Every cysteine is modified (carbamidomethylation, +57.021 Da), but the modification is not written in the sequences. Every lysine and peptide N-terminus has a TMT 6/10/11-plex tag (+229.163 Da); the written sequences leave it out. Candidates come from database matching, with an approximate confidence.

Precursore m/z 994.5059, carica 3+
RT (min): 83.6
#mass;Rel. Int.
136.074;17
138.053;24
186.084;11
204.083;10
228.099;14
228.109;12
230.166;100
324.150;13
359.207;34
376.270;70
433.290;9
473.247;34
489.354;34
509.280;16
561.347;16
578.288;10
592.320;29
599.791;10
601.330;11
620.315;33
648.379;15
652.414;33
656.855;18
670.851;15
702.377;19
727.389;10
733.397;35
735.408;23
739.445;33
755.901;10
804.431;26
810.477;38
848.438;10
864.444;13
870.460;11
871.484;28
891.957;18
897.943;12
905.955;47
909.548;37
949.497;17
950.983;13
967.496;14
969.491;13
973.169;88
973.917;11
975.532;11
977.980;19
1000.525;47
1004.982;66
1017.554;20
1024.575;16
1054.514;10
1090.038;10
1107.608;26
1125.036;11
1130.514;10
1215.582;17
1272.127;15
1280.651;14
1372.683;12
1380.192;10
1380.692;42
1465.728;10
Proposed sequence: ENFLAGRPPELGQGDM[Oxidation]DVASYLK
Reliability: 99%
Other possibilities: none found
Modified residues: oxidation on M16
Formula: C126[13C]8H211N31[15N]2O41S
Calculated monoisotopic mass: 2980.5370 Da
Share of listed intensity explained: 60%
Bonds covered: 18 of 22
Order not shown by the fragments: G6-R7, P8-E10, Q13-G14
Annotation:
whole tag 230.166
precursor-CH4SO+++ 973.169
y1+ 376.270
b7-NH3+ 1000.525
b15++ 905.955
y5+ 810.477
y6+ 909.548
b4+ 733.397
b1+ 359.207
b2+ 473.247
y2+ 489.354
y3+ 652.414
y4+ 739.445
b3+ 620.315
a3+ 592.320
b5+ 804.431
y8-CH4SO+ 1107.608
b7+ 1017.554
Imm-Y 136.074
b7++ 509.280
y7+ 1024.575
b10++ 670.851
PPE internal 324.150
GQ internal 186.084
b12++ 755.901
b11++ 727.389
b14++ 848.438

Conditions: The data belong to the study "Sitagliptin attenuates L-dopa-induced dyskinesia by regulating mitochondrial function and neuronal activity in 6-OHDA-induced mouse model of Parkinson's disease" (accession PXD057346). Origin (species): Mus musculus. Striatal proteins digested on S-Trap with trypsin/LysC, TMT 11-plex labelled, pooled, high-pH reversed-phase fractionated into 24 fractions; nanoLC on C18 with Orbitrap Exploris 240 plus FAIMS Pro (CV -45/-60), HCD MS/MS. Sample conditions: run type: fraction series; material: striatum; mixed conditions: vehicle + L-dopa and sitagliptin + L-dopa; fraction: fraction 03. Digestion was done with trypsin. For these measurements the instrument was Orbitrap Exploris 240 and fragmentation was done by HCD.